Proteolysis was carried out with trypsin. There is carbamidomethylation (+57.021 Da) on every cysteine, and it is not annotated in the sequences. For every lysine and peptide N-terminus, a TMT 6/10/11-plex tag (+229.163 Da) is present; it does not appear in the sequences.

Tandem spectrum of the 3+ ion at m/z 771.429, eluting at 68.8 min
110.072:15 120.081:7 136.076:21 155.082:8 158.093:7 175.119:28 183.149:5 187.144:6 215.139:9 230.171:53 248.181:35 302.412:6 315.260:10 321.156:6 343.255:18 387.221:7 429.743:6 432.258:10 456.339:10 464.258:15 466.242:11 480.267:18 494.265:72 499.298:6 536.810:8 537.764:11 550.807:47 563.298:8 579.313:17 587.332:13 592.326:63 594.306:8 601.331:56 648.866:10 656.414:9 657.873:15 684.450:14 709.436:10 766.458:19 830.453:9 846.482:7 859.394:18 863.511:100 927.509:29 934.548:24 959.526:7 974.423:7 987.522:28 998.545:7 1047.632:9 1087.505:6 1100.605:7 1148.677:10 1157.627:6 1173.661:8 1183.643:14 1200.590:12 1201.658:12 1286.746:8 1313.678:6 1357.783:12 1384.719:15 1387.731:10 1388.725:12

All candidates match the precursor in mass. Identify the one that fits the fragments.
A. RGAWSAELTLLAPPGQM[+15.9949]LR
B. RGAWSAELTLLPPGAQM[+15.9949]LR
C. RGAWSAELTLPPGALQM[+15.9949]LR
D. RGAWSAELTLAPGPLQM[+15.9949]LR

(D)
A count of matched b and y ions gives 11 for A, 11 for B, 11 for C and 15 for D.

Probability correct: 0.99
Peak labels:
175.119 y1+ +R
563.298 y4+ +QM[+15.9949]L
387.221 y6++ +PL
830.453 y7+ +G
927.509 y8+ +P
464.258 y8++
998.545 y9+ +A
429.743 b6++
987.522 b7+ +E
494.265 b7++
1100.605 b8+ +L
550.807 b8++
1201.658 b9+ +T
601.331 b9++
657.873 b10++ +L
158.093 y1-NH3+
499.298 y4-CH4SO+
709.436 y6-CH4SO+
766.458 y7-CH4SO+
863.511 y8-CH4SO+
432.258 y8-CH4SO++
934.548 y9-CH4SO+
1047.632 y10-CH4SO+
1148.677 y11-CH4SO+
1183.643 b9-H2O+
592.326 b9-H2O++
648.866 b10-H2O++
959.526 a7+
1173.661 a9+
155.082 internal-PG
187.144 internal-LT-CO
215.139 internal-LT
230.171 whole tag
Looks chimeric with: LLLDTYEGAYR (2+), giving b2+ 456.339, y4+ 466.242, b4+ 684.450, y7+ 859.394, y8+ 974.423, y9+ 1087.505, y10+ 1200.590